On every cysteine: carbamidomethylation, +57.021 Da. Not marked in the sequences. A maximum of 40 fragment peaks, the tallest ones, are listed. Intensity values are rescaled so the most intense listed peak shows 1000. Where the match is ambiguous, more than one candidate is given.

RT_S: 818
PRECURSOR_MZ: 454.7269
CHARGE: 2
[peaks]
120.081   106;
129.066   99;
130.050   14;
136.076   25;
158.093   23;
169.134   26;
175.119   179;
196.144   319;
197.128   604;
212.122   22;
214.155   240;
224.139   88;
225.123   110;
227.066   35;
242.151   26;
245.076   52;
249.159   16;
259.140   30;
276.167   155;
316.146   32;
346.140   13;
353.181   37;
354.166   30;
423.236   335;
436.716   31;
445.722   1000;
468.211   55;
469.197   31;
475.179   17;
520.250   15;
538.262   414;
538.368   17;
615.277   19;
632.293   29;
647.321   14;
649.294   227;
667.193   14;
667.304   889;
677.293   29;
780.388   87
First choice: QIEDFTR
Match confidence: firm
Modifications: none
Elemental formula: C39H61N11O14
Precursor error: -0.8 ppm
Matched intensity: 76%
Bonds covered: 6 of 6
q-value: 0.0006
Observed mass: 907.439 Da
Marked peaks: 175.119 is y1, 276.167 is y2, 423.236 is y3, 538.262 is y4, 667.304 is y5, 780.388 is y6, 242.151 is b2, 158.093 is y1-NH3, 259.140 is y2-NH3, 520.250 is y4-H2O, 649.294 is y5-H2O, 224.139 is b2-H2O, 225.123 is b2-NH3, 353.181 is b3-H2O, 354.166 is b3-NH3, 468.211 is b4-H2O, 469.197 is b4-NH3, 615.277 is b5-H2O, 214.155 is a2, 445.722 is precursor-H2O 2+, 227.066 is int. ED-H2O, 245.076 is int. ED, 120.081 is immonium F

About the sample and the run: Species sampled: Scophthalmus maximus. Sample conditions: material: liver lipid droplets; time: 48 hours post-injection; treatment: PBS injection (control). The protease used was trypsin. Measured on Q Exactive HF (HCD).